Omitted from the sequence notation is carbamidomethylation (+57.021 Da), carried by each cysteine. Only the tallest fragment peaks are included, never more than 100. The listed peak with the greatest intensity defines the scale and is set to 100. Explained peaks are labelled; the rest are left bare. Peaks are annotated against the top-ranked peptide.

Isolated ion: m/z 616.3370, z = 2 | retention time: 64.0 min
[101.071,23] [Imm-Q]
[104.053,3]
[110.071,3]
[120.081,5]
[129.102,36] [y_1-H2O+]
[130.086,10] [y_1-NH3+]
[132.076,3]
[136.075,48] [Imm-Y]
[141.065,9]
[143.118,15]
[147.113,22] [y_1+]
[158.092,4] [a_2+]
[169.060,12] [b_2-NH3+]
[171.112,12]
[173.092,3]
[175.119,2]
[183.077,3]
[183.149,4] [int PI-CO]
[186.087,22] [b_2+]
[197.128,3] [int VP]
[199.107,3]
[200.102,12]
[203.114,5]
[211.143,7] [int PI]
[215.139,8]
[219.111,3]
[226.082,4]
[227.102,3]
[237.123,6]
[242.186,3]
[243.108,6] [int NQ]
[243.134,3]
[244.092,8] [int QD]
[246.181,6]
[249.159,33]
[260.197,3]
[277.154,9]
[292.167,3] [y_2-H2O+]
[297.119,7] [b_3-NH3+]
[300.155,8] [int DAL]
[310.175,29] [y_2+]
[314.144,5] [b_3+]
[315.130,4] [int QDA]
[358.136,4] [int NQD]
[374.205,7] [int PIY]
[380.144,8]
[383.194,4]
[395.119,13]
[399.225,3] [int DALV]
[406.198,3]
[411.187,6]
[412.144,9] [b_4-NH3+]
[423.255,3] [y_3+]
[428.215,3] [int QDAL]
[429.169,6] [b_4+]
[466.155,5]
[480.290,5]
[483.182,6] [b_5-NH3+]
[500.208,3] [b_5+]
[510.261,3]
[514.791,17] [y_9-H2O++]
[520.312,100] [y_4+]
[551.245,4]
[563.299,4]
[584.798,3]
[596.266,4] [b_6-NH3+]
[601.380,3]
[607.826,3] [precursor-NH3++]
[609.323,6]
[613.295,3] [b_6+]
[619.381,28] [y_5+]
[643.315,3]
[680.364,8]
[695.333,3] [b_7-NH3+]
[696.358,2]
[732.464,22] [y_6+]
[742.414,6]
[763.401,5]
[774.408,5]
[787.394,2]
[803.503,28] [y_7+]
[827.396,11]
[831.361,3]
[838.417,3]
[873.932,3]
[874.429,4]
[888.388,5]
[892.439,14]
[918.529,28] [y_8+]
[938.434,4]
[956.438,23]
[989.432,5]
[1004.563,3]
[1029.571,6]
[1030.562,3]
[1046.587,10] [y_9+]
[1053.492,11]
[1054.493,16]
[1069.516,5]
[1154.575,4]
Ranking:
1. ANQDALVPIYK | 99%
PTMs: none; Precursor mass error: -1.1 ppm; Backbone bonds with an ion: 9 of 10; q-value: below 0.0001; Species: Bacteroides intestinalis; Observed mass: 1230.659 Da; Order taken from the database: A1-N2
Further peaks fit a co-eluting peptide: YLEM(ox)AEGYIK, 2+, precursor 616.80. Ions: y_2+ 260.20, b_2+ 277.15, b_3+ 406.20, y_5+ 609.32, y_6+ 680.36, y_7+ 827.40, y_8+ 956.44, y_9+ 1069.52

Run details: Proteins were cut into peptides with trypsin. Instrument and fragmentation method: Orbitrap Exploris 480, HCD.